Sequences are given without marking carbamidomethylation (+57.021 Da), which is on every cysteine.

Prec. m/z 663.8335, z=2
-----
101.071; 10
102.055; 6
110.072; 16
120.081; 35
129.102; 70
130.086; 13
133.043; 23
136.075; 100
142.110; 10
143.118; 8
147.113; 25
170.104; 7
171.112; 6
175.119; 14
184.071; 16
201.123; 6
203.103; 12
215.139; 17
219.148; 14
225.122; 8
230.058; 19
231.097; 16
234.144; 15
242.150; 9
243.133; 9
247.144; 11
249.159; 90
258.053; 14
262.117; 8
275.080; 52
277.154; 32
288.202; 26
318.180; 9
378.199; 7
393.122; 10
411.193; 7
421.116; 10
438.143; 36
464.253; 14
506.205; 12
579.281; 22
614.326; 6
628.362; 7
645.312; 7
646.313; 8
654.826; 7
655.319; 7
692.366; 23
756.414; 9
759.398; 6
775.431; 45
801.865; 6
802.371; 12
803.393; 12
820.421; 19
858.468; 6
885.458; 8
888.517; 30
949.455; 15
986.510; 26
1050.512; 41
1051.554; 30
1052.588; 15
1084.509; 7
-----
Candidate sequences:
1. YLTEQIDAM(+15.99)VK, 99%
Explained intensity: 44%
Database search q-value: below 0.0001
Protein match: Menorin-like domain-containing protein (100115541, A0A7M7ILL9)
Observed mass: 1325.652 Da
Order taken from the database: Y1-L2, A8-V10
Peak identities:
| m/z | ion |
|---|---|
| 101.071 | imm Q |
| 102.055 | imm E |
| 129.102 | y1-H2O |
| 130.086 | y1-NH3 |
| 136.075 | imm Y |
| 147.113 | y1 |
| 249.159 | a2 |
| 277.154 | b2 |
| 378.199 | b3 |
| 464.253 | y4 |
| 579.281 | y5 |
| 628.362 | y6-CH4SO |
| 654.826 | parent-H2O++ |
| 655.319 | parent-NH3++ |
| 692.366 | y6 |
| 803.393 | y7-NH3 |
| 820.421 | y7 |
| 986.510 | y9-CH4SO |
| 1050.512 | y9 |

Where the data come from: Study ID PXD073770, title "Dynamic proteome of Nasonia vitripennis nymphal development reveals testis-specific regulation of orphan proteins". The sample was taken from Nasonia vitripennis. Digestion enzyme: trypsin. Instrument for these spectra: Q Exactive HF.